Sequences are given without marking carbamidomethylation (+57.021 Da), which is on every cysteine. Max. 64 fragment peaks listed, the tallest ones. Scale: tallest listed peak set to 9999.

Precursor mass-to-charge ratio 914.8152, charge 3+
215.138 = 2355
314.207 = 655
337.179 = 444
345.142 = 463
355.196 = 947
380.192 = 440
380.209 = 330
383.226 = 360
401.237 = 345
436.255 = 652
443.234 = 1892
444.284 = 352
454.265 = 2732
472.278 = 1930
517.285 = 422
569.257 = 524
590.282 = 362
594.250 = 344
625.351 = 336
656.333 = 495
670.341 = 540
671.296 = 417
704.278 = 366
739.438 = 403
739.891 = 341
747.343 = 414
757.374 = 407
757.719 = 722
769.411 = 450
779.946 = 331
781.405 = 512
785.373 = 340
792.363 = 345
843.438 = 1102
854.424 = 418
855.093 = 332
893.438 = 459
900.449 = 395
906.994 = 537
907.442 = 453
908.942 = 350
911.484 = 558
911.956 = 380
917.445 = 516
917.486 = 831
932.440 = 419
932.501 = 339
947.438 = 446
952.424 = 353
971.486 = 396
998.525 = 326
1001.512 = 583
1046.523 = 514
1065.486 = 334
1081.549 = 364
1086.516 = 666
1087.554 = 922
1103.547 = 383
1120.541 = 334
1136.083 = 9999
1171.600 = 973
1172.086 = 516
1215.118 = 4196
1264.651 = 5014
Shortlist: {"TIVSAPGLSIGSALDKWVEEGNEITR": "90%"}
Formula: C120H196N32O41
Precursor error: +0.1 ppm
Intensity explained: 60%
Bond coverage: 7 of 25
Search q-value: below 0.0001
Residues the ladder does not order: T1-I2, G7-L8, S9-V18, E19-R26
Fragment ions:
b2 215.138
b3 314.207
internal VSAP 355.196
b4-H2O 383.226
b4 401.237
a5 444.284
b5-H2O 454.265
b5 472.278
b8 739.438
y24+++ 843.438
y16-H2O++ 893.438
y8 947.438
y20++ 1087.554
y21++ 1136.083
y22++ 1171.600
y23++ 1215.118
y24++ 1264.651

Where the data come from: The sample material stems from Arabidopsis thaliana. Experimental condition: extract: IgG bead affinity purification, in-gel tryptic digest. The sample was digested using trypsin. Run on maXis.